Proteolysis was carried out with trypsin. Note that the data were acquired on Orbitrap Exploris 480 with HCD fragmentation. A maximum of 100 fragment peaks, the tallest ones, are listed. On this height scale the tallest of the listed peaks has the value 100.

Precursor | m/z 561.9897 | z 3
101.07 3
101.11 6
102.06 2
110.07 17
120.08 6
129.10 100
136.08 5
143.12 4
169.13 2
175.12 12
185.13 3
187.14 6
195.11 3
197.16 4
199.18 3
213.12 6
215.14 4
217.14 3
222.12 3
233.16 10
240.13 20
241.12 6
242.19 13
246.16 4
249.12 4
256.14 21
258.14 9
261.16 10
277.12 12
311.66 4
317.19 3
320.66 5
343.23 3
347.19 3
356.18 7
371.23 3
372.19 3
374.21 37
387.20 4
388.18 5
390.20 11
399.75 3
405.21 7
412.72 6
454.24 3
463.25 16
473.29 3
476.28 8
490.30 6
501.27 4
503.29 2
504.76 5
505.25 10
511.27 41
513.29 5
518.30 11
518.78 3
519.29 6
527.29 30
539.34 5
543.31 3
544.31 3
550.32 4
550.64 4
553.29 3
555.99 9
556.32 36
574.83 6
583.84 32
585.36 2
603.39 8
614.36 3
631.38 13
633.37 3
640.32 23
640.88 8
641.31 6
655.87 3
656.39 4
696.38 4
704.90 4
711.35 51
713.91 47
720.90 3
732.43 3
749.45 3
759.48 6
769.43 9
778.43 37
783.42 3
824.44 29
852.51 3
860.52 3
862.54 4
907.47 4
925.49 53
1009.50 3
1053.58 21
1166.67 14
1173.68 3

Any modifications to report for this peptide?
None to report.

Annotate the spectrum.
175.12 is y1 +R | 246.16 is y2 +A | 317.19 is y3 +A | 374.21 is y4 +G | 511.27 is y5 +H | 256.14 is y5++ | 640.32 is y6 +E | 320.66 is y6++ | 711.35 is y7 +A | 356.18 is y7++ | 824.44 is y8 +L | 412.72 is y8++ | 925.49 is y9 +T | 463.25 is y9++ | 1053.58 is y10 +K | 527.29 is y10++ | 1166.67 is y11 +L | 583.84 is y11++ | 713.91 is y13++ +FI | 476.28 is y13+++ | 778.43 is y14++ +E | 519.29 is y14+++ | 258.14 is b2 +KE | 405.21 is b3 +F | 518.30 is b4 +I | 631.38 is b5 +L | 759.48 is b6 +K | 860.52 is b7 +T | 1173.68 is b10 +LAE | 311.66 is y6-H2O++ | 907.47 is y9-H2O | 454.24 is y9-H2O++ | 518.78 is y10-NH3++ | 574.83 is y11-H2O++ | 704.90 is y13-H2O++ | 769.43 is y14-H2O++ | 240.13 is b2-H2O | 241.12 is b2-NH3 | 387.20 is b3-H2O | 388.18 is b3-NH3 | 501.27 is b4-NH3 | 614.36 is b5-NH3 | 101.11 is a1 | 490.30 is a4 | 603.39 is a5 | 555.99 is p-H2O+++ | 556.32 is p-NH3+++ | 185.13 is LA internal | 187.14 is TL-CO internal | 215.14 is TL internal | 233.16 is FI-CO internal | 242.19 is LK internal | 249.12 is EF-CO internal | 261.16 is FI internal | 277.12 is EF internal | 343.23 is LKT internal | 372.19 is EFI-H2O internal | 390.20 is EFI internal | 503.29 is EFIL internal | 102.06 is immonium E | 110.07 is immonium H | 120.08 is immonium F

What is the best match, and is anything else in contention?
KEFILKTLAEHGAAR 0.99